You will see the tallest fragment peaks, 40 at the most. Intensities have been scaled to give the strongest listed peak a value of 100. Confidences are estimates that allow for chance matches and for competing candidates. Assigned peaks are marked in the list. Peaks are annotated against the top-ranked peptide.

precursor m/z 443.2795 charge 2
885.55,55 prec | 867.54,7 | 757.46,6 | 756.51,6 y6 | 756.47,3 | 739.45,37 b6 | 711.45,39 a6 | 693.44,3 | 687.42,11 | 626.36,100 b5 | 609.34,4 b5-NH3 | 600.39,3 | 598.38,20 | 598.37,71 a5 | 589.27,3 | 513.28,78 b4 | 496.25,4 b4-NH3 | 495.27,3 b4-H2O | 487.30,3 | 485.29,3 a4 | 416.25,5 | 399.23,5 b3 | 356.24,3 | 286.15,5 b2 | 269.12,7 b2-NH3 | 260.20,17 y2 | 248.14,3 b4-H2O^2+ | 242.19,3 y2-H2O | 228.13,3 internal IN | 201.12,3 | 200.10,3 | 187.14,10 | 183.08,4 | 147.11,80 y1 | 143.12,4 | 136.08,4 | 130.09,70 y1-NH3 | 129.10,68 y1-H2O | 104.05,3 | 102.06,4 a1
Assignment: ERINLLK (confident)
PTMs: none
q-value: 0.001
Residues the ladder does not order: none

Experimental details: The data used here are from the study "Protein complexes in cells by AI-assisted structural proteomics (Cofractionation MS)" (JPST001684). The biological material was derived from Bacillus subtilis subsp. subtilis str. 168. Conditions of this sample: strain: 168. Enzymatic digestion was performed using trypsin. Data acquired on Q Exactive.